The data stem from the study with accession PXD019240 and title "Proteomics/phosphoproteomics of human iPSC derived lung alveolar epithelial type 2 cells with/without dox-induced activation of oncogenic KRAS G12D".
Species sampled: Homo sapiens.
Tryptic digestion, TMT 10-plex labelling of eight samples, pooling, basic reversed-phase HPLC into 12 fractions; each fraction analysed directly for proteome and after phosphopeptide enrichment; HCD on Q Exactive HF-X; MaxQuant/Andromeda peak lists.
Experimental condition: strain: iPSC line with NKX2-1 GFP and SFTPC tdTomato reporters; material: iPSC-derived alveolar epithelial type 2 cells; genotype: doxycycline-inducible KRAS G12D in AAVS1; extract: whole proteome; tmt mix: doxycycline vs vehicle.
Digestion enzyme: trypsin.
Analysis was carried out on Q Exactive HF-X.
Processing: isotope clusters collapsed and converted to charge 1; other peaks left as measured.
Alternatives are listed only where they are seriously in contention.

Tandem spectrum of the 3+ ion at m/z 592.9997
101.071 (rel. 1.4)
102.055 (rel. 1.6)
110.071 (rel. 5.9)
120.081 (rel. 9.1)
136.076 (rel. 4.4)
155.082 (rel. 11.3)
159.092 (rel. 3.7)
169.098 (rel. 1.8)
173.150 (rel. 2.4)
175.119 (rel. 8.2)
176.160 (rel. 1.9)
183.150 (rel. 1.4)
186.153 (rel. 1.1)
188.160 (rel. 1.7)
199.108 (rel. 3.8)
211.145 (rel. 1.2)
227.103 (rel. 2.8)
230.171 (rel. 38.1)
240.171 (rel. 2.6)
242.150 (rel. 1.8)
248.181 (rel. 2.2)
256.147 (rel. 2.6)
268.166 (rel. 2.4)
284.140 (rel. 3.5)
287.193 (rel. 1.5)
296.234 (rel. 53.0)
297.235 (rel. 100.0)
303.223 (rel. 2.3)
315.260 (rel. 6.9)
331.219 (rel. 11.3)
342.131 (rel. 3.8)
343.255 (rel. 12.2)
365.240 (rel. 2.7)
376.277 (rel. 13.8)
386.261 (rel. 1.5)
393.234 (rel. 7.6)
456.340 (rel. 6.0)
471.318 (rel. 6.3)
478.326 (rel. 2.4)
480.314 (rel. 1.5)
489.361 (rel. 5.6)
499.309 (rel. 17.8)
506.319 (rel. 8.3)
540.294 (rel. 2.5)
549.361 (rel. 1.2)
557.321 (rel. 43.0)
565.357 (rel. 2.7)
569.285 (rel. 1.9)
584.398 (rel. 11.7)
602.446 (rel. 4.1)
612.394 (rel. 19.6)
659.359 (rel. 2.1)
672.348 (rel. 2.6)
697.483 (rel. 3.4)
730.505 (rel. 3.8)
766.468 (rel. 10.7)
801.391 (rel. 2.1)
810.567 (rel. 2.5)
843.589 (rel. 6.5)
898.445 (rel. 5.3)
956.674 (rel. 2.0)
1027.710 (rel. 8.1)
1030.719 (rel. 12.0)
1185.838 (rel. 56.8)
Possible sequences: {"[TMT6plex]-TPALPGLPEDPWVR": 0.99}
Monoisotopic mass: 1775.9773 Da
Share of listed intensity explained: 33%
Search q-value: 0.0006
Source protein: Plexin-B1 (PLXNB1, O43157)
Taxon: Homo sapiens
Residues the ladder does not order: P2-A3, P5-G6, P11-V13
Assigned peaks: 175.119 is y1 | 557.321 is y4 | 672.348 is y5 | 801.391 is y6 | 898.445 is y7 | 331.219 is b1 | 499.309 is b3 | 612.394 is b4 | 766.468 is b6 | 540.294 is y4-NH3 | 303.223 is a1 | 471.318 is a3 | 584.398 is a4 | 268.166 is int(LPG) | 342.131 is int(PED) | 102.055 is Imm-E | 159.092 is Imm-W | 230.171 is tag ion